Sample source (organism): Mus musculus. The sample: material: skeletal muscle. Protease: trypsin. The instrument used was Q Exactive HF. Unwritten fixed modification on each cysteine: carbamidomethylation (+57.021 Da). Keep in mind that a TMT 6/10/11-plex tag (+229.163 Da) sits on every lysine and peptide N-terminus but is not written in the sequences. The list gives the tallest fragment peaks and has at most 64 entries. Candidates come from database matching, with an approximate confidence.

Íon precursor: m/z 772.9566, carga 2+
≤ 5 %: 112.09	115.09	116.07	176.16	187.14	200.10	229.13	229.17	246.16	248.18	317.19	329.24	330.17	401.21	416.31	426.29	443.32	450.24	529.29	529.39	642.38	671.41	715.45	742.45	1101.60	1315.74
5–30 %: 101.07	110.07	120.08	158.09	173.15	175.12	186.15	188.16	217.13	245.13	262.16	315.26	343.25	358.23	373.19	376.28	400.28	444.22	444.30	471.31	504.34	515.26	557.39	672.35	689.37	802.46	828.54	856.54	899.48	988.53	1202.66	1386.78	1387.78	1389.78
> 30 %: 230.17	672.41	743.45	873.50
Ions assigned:
101.07 → immonium Q
112.09 → immonium R-NH3
120.08 → immonium F
158.09 → y1-NH3
175.12 → y1
200.10 → internal QA
217.13 → internal PF-CO
229.13 → y2-NH3
230.17 → intact tag
245.13 → internal PF
246.16 → y2
315.26 → a1
317.19 → y3
330.17 → internal TID
343.25 → b1
373.19 → internal PFQ
401.21 → internal TIDA
416.31 → a2
426.29 → b2-H2O
444.22 → internal PFQA
444.30 → b2
515.26 → internal PFQAA
529.39 → a3
557.39 → b3
672.35 → y6-NH3
672.41 → b4
689.37 → y6
715.45 → a5
743.45 → b5
802.46 → y7
828.54 → a6
856.54 → b6
873.50 → y8
988.53 → y9
1101.60 → y10
1202.66 → y11
First choice: LTIDALPFQAAR 0.99
Modifications: only the fixed ones; Precursor error: +4.0 ppm; Matched intensity: 79%; Bonds covered: 9 of 11; Taxon: Mus musculus; Observed mass: 1543.899 Da; Order taken from the database: P7-Q9